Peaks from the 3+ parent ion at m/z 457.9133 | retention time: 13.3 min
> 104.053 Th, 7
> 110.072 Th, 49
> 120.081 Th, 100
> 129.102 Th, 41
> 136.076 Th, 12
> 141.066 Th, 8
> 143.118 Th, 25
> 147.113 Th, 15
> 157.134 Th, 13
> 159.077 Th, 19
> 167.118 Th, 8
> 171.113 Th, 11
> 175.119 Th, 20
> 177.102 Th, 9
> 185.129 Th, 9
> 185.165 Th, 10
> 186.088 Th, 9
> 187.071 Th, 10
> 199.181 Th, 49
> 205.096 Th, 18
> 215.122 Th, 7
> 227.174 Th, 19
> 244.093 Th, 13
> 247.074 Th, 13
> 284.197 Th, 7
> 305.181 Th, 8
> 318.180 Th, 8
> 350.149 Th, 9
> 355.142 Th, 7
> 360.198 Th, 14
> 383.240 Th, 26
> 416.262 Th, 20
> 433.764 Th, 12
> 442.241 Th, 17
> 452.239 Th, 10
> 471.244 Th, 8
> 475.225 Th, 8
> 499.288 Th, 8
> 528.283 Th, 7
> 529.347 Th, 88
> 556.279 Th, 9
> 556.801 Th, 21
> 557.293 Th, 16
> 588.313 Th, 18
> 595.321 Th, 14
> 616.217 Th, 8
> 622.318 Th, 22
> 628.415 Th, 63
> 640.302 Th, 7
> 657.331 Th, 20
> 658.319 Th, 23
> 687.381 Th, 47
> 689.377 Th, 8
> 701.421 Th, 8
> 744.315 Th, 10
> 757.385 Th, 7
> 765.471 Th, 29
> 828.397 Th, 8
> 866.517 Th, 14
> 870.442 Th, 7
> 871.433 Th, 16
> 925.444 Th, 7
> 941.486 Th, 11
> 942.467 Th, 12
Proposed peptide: KMDMTHVLQLR [about even] / KMDMTHVLQIR [about even]
These differ only by I and L, which have the same mass.
Measured neutral mass: 1370.718 Da
Fragment annotation for the leading candidate:
175.119  y1
416.262  y3
529.347  y4
628.415  y5
765.471  y6
383.240  y6^2+
866.517  y7
433.764  y7^2+
499.288  y8^2+
556.801  y9^2+
622.318  y10^2+
744.315  b6
452.239  precursor-NH3^3+
104.053  immonium M
110.072  immonium H

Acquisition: The sample: organism: unclassified Chromatiaceae bacterium; strain: isolate SS13; material: cells. Digestion of the proteins employed trypsin. The instrument was Q Exactive HF.